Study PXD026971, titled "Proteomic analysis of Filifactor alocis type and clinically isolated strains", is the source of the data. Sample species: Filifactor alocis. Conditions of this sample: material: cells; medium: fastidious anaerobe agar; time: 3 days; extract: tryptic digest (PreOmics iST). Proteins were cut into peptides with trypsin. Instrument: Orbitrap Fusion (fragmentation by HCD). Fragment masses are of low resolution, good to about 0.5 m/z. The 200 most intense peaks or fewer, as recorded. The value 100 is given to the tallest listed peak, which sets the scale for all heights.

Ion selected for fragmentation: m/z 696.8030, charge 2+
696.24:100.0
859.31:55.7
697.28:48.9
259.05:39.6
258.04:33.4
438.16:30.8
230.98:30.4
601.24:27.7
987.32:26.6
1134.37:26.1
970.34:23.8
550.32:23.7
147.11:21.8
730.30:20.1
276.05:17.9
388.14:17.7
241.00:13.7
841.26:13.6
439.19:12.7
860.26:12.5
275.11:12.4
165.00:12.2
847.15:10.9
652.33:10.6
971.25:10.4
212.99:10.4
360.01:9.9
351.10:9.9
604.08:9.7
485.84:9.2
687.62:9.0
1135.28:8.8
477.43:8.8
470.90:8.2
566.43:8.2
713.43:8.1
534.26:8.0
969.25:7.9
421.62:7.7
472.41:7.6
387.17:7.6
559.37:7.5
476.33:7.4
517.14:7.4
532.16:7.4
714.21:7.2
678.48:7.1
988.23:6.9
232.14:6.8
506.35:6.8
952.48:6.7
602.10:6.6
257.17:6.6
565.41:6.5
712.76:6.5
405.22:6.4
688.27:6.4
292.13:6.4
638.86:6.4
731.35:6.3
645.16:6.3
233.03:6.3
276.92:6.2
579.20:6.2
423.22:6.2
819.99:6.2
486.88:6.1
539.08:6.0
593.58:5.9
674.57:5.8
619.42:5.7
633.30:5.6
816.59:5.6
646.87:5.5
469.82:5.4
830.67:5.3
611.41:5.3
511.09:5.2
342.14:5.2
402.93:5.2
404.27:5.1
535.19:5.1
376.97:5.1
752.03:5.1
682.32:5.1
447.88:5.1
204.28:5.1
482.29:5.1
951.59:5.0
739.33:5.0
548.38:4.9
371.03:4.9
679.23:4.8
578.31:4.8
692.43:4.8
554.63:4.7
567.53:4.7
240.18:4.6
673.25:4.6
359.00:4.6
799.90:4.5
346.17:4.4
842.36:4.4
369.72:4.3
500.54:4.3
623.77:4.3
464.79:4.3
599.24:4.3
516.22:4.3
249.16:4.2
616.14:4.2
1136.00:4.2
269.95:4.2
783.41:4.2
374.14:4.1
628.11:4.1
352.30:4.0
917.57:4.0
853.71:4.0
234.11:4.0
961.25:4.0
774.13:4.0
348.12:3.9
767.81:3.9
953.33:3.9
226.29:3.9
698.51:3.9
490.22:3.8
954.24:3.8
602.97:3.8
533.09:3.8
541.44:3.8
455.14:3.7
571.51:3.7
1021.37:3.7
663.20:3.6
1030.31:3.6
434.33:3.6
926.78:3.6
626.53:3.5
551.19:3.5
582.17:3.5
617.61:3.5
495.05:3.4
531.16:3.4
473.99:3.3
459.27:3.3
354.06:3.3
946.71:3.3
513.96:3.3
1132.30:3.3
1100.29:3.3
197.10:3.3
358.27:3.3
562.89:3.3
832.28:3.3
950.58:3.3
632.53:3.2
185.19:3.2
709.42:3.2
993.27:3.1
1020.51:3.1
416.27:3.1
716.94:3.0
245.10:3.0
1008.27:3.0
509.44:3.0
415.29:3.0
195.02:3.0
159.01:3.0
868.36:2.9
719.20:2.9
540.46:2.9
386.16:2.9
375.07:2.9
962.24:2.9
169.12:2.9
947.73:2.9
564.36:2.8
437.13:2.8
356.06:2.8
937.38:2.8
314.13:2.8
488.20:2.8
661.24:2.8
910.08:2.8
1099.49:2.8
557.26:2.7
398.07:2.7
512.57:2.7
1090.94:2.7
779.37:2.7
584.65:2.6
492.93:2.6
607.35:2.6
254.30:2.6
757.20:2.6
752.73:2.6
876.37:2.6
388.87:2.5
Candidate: EEFQEEYYQK [99%]
Explained intensity: 32% | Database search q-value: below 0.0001 | Source protein: Uracil-DNA glycosylase (ung, D6GR93) | Organism: Filifactor alocis | Measured neutral mass: 1391.591 Da | Order not shown by the fragments: none
Explained peaks:
147.11  y1
230.98  a2
241.00  b2-H2O
258.04  y2-NH3
259.05  b2
275.11  y2
388.14  b3-H2O
438.16  y3
439.19  y3 M+1
516.22  b4-H2O
517.14  b4-NH3
534.26  b4
601.24  y4
602.10  y4 M+1
645.16  b5-H2O
663.20  b5
730.30  y5
731.35  y5 M+1
859.31  y6
860.26  y6 M+1
937.38  b7-H2O
970.34  y7-NH3
971.25  y7-NH3 M+1
987.32  y7
988.23  y7 M+1
1134.37  y8
1135.28  y8 M+1